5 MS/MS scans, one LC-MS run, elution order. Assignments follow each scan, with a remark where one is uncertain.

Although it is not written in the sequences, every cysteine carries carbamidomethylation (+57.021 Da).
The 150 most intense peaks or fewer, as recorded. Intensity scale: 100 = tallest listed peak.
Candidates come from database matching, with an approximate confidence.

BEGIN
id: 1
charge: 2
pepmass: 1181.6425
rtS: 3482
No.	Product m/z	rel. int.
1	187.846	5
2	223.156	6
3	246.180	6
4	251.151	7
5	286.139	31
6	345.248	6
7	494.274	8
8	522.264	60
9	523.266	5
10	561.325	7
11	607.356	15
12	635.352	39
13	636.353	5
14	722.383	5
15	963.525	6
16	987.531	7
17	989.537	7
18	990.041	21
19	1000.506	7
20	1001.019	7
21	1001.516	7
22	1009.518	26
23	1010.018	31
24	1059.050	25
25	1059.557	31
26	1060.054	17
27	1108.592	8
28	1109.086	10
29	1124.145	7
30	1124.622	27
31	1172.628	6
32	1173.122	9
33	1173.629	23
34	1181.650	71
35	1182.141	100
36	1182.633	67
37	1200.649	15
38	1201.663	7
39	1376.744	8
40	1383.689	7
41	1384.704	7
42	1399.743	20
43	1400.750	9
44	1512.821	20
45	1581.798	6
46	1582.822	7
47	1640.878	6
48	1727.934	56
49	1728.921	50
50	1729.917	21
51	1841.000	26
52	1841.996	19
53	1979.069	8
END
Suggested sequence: DGLVHISQLSQGRPE[Methyl]TVGEVVK
Confidence: 30%
Other contenders: DGLVHISQLSQGRPETVGE[Methyl]VVK, probability 30%; DGLVHISQLSQGR[Methyl]PETVGEVVK, probability 25%; other, probability 15%
Localization is not certain.
Protein: Polyribonucleotide nucleotidyltransferase (pnp, A0A1I7NTK7)
Matched peaks under the best match: internal HI-CO (223.156); y(2) (246.180); internal HI (251.151); b(3) (286.139); y(3) (345.248); a(5) (494.274); b(5) (522.264); b(5) isotope (523.266); a(6) (607.356); b(6) (635.352); b(6) isotope (636.353); b(7) (722.383); b(9) (963.525); y(18)^2 (989.537); b(19)-H2O^2 (1000.506); b(19)^2 (1009.518); b(19)^2 isotope (1010.018); b(20)^2 (1059.050); b(20)^2 isotope (1059.557); b(20)^2 2nd isotope (1060.054); b(21)^2 (1108.592); b(21)^2 isotope (1109.086); y(21)^2 (1124.145); p-H2O^2 (1172.628); p-H2O^2 isotope (1173.122); p-H2O^2 2nd isotope (1173.629); y(13) (1399.743); y(13) isotope (1400.750); y(14) (1512.821); y(15) (1640.878); y(16) (1727.934); y(17) (1841.000); y(17) isotope (1841.996)

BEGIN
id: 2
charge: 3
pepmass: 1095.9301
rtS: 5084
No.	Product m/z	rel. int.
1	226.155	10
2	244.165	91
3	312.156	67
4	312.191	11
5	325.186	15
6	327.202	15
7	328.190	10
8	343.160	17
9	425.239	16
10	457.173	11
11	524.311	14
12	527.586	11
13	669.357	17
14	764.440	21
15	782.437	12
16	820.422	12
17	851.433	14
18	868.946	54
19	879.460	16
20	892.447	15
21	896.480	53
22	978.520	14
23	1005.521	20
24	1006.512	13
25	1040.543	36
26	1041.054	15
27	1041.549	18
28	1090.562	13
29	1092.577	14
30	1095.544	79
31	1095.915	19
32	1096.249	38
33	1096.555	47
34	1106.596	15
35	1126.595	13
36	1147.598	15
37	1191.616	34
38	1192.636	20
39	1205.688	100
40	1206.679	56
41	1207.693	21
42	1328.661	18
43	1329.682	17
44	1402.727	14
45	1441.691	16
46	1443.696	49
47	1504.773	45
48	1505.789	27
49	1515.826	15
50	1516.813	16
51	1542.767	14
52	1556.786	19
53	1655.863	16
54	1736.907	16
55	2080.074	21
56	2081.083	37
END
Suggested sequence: LGGDPTKINPLVPVDLVIDHSVIVDEFGTPK isolated at M+1
Confidence: 90%
Modifications: none
Protein: Aconitate hydratase (SAMN04488557_3272, A0A1I7NSK1)
Matched peaks: y(2)-H2O (226.155); y(2) (244.165); internal PVD (312.156); internal INP (325.186); y(3)-H2O (327.202); y(3)-NH3 (328.190); b(4) (343.160); internal PVDL (425.239); b(7) (669.357); b(8)-H2O (764.440); b(8) (782.437); b(9)-NH3 (879.460); y(8) (892.447); b(9) (896.480); y(9) (1005.521); y(19)^2 (1040.543); y(19)^2 isotope (1041.054); y(19)^2 2nd isotope (1041.549); b(11) (1106.596); y(11) (1191.616); b(12) (1205.688); y(12) (1328.661); y(13) (1443.696); b(15) (1516.813); y(14) (1556.786); y(15) (1655.863); y(19) (2080.074); y(19) isotope (2081.083)

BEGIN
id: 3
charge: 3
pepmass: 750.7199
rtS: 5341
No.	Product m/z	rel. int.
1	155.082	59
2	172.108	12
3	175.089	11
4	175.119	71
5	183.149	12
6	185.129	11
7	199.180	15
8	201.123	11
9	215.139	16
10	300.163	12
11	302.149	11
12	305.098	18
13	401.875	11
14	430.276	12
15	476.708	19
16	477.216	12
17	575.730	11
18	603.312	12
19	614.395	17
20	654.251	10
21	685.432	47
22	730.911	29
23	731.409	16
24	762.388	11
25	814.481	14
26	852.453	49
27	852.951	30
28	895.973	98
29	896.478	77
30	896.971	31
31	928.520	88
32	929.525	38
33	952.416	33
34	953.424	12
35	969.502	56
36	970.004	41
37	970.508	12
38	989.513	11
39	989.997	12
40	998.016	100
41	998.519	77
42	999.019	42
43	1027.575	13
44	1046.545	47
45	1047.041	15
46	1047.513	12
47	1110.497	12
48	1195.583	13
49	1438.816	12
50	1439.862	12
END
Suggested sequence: GTPGFSGADLANLVNEAALLAAR with a sodium ion in place of a proton (+21.982 Da); the site is not settled
Confidence: 90%
Matched peaks: internal PG (155.082); y(1) (175.119); internal LA (185.129); y(3)-NH3 (300.163); internal PGF (302.149); y(4) (430.276); y(6) (614.395); y(7) (685.432); y(8) (814.481); y(17)^2 (852.453); y(17)^2 isotope (852.951); y(18)^2 (895.973); y(18)^2 isotope (896.478); y(9) (928.520); y(9) isotope (929.525); y(19)^2 (969.502); y(19)^2 isotope (970.004); y(19)^2 2nd isotope (970.508); y(20)-NH3^2 (989.513); y(20)^2 (998.016); y(20)^2 isotope (998.519); y(20)^2 2nd isotope (999.019); y(10) (1027.575); y(21)^2 (1046.545); y(21)^2 isotope (1047.041); b(12) (1110.497); y(14) (1438.816)

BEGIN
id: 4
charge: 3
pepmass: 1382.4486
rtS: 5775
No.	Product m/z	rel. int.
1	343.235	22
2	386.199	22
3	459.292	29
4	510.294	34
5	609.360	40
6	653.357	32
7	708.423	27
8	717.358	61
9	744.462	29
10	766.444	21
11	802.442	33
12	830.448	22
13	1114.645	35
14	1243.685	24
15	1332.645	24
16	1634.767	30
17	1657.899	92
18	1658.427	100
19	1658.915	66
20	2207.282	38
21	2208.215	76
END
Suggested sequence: LSGLQAM[Oxidation]LPVLEAVVQSGKPLLIIAEDVEGEALATLVVNK isolated at M+1
Confidence: 50%
Other contenders: LSGLQAM[Oxidation]LPVLEAVVQ[Deamidated]SGKPLLIIAEDVEGEALATLVVNK, probability 10%; other, probability 40%
Deamidation and a 13C precursor both add about 1 Da.
Matched peaks under the best match: y(4) (459.292); internal PVLEA (510.294); internal PVLEAV (609.360); b(7)-CH4SO (653.357); b(7) (717.358); y(7) (744.462); b(8)-CH4SO (766.444); b(8) (830.448); y(11) (1114.645); y(12) (1243.685)

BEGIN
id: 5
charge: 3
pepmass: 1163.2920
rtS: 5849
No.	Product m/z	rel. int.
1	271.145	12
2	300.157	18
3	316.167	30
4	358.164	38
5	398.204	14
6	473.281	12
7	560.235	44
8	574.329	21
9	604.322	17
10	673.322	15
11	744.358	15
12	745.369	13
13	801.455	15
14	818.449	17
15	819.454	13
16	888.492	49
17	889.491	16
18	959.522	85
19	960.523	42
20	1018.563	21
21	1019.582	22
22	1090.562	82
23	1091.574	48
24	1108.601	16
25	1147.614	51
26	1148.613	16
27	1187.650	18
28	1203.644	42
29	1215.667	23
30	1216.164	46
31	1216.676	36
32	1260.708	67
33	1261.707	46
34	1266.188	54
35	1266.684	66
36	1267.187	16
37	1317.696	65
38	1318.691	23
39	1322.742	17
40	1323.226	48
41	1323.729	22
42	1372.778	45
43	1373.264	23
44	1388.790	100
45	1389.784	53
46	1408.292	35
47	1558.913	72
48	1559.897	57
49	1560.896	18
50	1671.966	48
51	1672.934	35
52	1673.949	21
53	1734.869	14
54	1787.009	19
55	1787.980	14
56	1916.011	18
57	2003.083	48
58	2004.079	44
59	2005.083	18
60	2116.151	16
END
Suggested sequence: AMLEDIAVLTGGTVISEDLGIKLETVTLD[Methyl]MLGR
Confidence: 20%
Other contenders: AMLEDIAVLTGGTVISEDLGIKLE[Methyl]TVTLDMLGR, probability 10%; AMLEDIAVLTGGTVISEDLGIK[Methyl]LETVTLDMLGR, probability 5%; other, probability 65%
Localization is not certain.
Matched peaks under the best match: internal DIA (300.157); b(3) (316.167); internal LED (358.164); b(5) (560.235); b(6) (673.322); b(7) (744.358); y(20)^2 (1108.601); y(22)^2 (1187.650); y(23)^2 (1216.164); y(23)^2 isotope (1216.676); y(25)^2 (1323.226); y(25)^2 isotope (1323.729); y(26)^2 (1372.778); y(27)^2 (1408.292); y(14) (1559.897); y(14) isotope (1560.896); y(15) (1672.934); y(15) isotope (1673.949); y(16) (1787.980)

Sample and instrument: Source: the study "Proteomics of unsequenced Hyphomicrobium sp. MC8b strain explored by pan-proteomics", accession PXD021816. The sample material stems from Hyphomicrobium sp. MC8b. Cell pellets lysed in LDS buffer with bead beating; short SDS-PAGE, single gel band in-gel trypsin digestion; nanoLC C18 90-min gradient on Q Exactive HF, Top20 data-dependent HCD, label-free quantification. Recorded for this sample: strain: MC8b; material: cells; medium: mineral minimal medium; time: exponential phase; genome: PRJEB40967. The digest was prepared with trypsin. Measurements were performed with Q Exactive HF as the instrument.